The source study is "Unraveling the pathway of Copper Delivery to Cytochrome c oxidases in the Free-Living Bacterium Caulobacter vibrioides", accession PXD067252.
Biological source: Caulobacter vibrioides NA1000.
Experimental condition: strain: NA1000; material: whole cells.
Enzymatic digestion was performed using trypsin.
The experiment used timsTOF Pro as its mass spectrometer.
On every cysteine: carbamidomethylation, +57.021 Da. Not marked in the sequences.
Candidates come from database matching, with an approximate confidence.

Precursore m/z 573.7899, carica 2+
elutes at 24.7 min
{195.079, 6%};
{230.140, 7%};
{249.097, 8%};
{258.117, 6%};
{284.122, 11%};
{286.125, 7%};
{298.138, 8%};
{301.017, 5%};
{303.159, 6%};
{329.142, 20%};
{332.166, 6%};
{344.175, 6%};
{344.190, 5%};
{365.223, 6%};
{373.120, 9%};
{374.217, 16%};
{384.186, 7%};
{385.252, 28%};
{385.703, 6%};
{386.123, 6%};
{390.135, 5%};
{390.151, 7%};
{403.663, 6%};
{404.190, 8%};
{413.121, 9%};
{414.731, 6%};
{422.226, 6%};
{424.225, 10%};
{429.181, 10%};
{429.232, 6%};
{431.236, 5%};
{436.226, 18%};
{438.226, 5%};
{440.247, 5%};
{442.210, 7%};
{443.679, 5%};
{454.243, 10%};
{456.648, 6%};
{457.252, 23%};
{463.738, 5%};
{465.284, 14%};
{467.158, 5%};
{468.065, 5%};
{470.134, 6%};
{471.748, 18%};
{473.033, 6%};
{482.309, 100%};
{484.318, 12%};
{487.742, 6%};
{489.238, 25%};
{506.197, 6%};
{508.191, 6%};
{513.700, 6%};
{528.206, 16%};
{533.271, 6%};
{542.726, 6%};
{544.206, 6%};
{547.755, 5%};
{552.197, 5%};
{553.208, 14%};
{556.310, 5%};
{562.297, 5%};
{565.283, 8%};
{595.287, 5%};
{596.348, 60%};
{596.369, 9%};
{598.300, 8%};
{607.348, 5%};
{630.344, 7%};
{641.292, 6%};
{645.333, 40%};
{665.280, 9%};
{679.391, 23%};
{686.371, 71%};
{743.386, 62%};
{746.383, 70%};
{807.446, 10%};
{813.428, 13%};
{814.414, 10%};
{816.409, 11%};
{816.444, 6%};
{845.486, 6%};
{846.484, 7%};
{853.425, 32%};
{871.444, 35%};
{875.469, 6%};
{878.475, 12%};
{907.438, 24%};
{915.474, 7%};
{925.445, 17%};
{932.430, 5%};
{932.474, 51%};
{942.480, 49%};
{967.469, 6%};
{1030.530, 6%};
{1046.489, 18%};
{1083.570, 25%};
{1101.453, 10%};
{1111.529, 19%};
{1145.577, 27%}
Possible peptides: {"GFAQM[Oxidation]NPPIR": "99%"}
Formula: C50H79N15O14S
Calculated mass: 1145.5652 Da
Precursor error: +0.1 ppm
Matched intensity: 32%
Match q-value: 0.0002
From protein: Dihydroorotase (CCNA_00392, A0A0H3C5S1)
Species: Caulobacter vibrioides
Neutral mass: 1145.565 Da
Residues whose order the peaks leave open: G1-F2, P8-R10
Matched peaks: 385.252 (y3) | 482.309 (y4) | 596.348 (y5) | 743.386 (y6) | 871.444 (y7) | 436.226 (y7++) | 942.480 (y8) | 471.748 (y8++) | 404.190 (b4) | 665.280 (b6) | 465.284 (y4-NH3) | 679.391 (y6-CH4SO) | 807.446 (y7-CH4SO) | 925.445 (y8-NH3) | 565.283 (parent-NH3++)